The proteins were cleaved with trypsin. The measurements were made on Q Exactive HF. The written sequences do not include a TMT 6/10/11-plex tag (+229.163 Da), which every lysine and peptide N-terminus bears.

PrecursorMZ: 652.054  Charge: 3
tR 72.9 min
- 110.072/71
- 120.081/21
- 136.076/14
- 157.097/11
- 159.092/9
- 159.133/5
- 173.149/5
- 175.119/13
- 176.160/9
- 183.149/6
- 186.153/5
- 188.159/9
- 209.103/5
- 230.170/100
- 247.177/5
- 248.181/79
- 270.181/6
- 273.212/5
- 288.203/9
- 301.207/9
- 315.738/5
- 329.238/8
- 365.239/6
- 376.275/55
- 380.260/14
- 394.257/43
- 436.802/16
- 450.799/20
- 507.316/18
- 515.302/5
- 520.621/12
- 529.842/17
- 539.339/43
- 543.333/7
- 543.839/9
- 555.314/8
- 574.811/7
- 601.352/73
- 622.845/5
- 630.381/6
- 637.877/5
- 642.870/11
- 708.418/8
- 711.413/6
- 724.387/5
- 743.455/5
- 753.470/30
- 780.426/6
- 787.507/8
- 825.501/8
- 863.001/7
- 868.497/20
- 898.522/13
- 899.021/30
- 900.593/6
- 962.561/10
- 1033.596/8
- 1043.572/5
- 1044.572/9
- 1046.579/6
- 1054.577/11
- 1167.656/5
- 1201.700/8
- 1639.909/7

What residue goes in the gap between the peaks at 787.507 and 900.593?
Delta = 113.086; match: leucine or isoleucine (L/I) (residue mass 113.084).

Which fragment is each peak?
136.076  imm(Y)
159.092  imm(W)
230.170  whole tag
273.212  a1
301.207  b1
376.275  y1
394.257  b3++
450.799  b4++
539.339  y2
543.839  b5++
601.352  b6++
642.870  b7-H2O++
708.418  b8++
753.470  y4
787.507  b3
868.497  y5
900.593  b4
1054.577  y6
1167.656  y7
1201.700  b6

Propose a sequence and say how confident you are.
1. AKELWDTLYK 99%

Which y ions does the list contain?
y1, y2, y4, y5, y6 and y7.

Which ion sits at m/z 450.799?
Assignment for m/z 450.799: b4++, i.e. the first 4 residues (AKEL), charge 2+.